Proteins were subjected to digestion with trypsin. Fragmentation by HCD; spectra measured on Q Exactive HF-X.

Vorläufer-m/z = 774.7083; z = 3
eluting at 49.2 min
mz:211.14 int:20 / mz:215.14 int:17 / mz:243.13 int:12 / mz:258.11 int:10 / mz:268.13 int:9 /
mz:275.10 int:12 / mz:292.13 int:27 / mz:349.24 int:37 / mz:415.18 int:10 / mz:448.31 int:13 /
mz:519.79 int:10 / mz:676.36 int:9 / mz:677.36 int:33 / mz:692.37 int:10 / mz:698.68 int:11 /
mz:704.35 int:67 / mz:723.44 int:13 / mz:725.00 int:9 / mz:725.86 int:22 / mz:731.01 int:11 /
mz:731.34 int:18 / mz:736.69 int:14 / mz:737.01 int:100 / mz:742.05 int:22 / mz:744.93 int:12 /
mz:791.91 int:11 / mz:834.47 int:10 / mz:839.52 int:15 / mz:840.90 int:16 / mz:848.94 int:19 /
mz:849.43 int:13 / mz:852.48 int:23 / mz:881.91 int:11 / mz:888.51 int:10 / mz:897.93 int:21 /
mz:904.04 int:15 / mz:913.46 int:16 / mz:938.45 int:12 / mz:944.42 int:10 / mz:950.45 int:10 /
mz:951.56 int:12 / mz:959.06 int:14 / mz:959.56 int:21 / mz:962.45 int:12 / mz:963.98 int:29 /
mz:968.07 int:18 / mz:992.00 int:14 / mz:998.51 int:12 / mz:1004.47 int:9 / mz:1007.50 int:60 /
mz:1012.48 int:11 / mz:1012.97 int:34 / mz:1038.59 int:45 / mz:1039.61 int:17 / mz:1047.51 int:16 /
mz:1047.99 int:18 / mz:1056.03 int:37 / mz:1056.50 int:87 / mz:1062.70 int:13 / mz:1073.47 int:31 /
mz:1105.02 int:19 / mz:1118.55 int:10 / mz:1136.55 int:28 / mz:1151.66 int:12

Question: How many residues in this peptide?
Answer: 20 residues long.

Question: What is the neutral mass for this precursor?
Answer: Subtract 1.00728 from the m/z and multiply the result by 3: 2321.103 Da.

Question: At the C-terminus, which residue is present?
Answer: K (lysine).

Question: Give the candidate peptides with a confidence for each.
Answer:
  IPSTENSSQEISVEER[+6.0201]T[+79.9663]PTK[+4.0251] (prob. 95%)
  IPSTENSSQEISVEER[+6.0201]TPT[+79.9663]K[+4.0251] (prob. 5%)

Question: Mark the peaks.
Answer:
737.01: y19 3+
1056.50: y18 2+
1007.50: y18-H3PO4 2+
1038.59: y9-H3PO4
349.24: y3
1056.03: y19-H3PO4 2+
1012.97: y17 2+
1073.47: b10
963.98: y17-H3PO4 2+
1136.55: y9
852.48: y7-H3PO4
742.05: precursor-H3PO4 3+
897.93: y15 2+
211.14: b2
848.94: y15-H3PO4 2+
1105.02: y19 2+
1047.99: y18-NH3 2+
215.14: int. EI-CO
913.46: y16-H3PO4 2+
840.90: y14 2+
723.44: y6-H3PO4
962.45: y16 2+
1151.66: y10-H3PO4
243.13: int. EI
951.56: y8-H3PO4
938.45: b17-H3PO4 2+
791.91: y14-H3PO4 2+
258.11: int. QE
519.79: y9-H3PO4 2+
944.42: b9
692.37: y5
950.45: y7
415.18: int. PSTE
1118.55: y9-H2O
1004.47: y17-NH3 2+